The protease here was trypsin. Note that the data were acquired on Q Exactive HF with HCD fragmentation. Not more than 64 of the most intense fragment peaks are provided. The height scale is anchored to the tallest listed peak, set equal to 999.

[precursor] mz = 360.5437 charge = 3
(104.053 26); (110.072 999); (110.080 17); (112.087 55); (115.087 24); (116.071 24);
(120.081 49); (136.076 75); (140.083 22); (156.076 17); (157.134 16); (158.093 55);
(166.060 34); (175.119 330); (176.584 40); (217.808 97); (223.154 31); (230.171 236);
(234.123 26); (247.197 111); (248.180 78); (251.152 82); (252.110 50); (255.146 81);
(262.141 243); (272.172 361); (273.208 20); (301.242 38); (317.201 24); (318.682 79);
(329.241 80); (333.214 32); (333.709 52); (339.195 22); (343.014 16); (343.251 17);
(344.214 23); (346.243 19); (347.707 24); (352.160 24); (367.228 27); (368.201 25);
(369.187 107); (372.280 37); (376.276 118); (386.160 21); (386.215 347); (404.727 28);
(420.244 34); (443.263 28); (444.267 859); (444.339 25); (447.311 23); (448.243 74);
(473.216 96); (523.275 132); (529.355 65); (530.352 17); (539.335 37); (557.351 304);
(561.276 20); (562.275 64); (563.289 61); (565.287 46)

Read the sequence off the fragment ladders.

Neutral precursor mass: 1078.609 Da, from m/z 360.5437 at charge 3+.

Take water plus a proton (19.018) as the start and read the y series from the C-terminus:
y1 175.119: +156.101 = R
y2 272.172: +97.053 = P
y3 386.215: +114.043 = N
y4 523.275: +137.060 = H
From: last y ion; to: whole peptide (MH+); difference: 556.34 = unidentified residues

In the b series, reading runs from the N-terminus and begins at a proton (1.007):
b1 329.241: +328.234 = V with the terminal +229.16
b2 444.267: +115.026 = D
b3 557.351: +113.084 = L/I

This spectrum was matched to (tmt)-VDLHNPR, which has a computed mass of 1078.609 Da. Telling L from I takes more than these masses.

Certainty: very strong
Fragment annotation:
* 175.12 = y(1)
* 272.17 = y(2)
* 386.22 = y(3)
* 523.28 = y(4)
* 262.14 = y(4)(2+)
* 318.68 = y(5)(2+)
* 329.24 = b(1)
* 444.27 = b(2)
* 557.35 = b(3)
* 347.71 = b(4)(2+)
* 404.73 = b(5)(2+)
* 158.09 = y(1)-NH3
* 255.15 = y(2)-NH3
* 369.19 = y(3)-NH3
* 539.34 = b(3)-H2O
* 301.24 = a(1)
* 529.36 = a(3)
* 223.15 = int LH-CO
* 251.15 = int LH
* 252.11 = int HN
* 110.07 = H immonium
* 112.09 = R-NH3 immonium
* 230.17 = tag ion